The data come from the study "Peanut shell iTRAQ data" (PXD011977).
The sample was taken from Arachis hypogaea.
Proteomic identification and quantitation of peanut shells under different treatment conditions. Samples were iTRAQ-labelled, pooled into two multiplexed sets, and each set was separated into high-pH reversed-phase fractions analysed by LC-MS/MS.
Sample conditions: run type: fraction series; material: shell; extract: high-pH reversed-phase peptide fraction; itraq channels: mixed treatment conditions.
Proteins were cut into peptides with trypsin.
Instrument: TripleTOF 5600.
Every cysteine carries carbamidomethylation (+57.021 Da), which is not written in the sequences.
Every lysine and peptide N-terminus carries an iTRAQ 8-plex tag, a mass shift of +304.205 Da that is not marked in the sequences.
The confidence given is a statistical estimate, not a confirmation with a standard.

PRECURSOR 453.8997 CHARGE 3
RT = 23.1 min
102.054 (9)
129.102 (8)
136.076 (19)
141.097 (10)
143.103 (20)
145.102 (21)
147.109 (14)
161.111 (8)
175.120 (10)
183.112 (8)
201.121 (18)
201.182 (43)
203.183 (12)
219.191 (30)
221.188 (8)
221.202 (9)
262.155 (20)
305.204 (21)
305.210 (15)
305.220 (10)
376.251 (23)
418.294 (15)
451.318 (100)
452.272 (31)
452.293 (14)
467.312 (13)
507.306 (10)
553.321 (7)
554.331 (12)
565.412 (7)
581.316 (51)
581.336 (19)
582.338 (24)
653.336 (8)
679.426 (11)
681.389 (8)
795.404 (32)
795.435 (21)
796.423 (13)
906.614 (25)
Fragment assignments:
imm(E): 102.054
imm(Y): 136.076
y1: 175.120
y2: 262.155
b1: 376.251
y5: 653.336
First choice: AMEALYDSR
Certainty: 0.90
Modifications: only the fixed ones
Chemical formula: C51[13C]7H94N15[15N]O19S
Theoretical neutral mass: 1358.6807 Da
Error: -2.5 ppm
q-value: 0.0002
Measured neutral mass: 1358.677 Da